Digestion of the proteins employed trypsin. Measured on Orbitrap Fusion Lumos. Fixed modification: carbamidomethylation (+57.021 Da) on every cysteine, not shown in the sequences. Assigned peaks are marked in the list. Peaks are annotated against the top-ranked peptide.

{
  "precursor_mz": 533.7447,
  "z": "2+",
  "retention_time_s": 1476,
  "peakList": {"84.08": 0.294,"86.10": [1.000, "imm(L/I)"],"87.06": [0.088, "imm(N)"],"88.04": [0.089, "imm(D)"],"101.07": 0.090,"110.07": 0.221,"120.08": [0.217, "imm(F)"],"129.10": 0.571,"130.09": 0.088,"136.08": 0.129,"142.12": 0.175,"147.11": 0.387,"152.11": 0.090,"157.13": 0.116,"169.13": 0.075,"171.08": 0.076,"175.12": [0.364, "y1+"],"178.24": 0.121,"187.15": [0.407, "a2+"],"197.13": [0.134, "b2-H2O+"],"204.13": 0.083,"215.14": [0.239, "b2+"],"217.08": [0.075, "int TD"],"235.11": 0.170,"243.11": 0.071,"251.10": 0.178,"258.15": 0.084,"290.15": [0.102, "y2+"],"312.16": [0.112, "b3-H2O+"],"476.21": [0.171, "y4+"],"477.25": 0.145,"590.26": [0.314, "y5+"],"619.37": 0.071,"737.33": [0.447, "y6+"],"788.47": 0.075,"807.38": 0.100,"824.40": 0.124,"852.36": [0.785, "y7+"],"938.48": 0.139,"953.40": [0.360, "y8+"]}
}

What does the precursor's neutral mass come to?
Neutral mass = 2 × (m/z − 1.00728) = 1065.475 Da.

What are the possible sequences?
{"LTDFNGEDR": 0.99}

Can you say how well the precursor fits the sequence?
Error +2.0 ppm vs. calculated m/z 533.7436.

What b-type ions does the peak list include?
b2.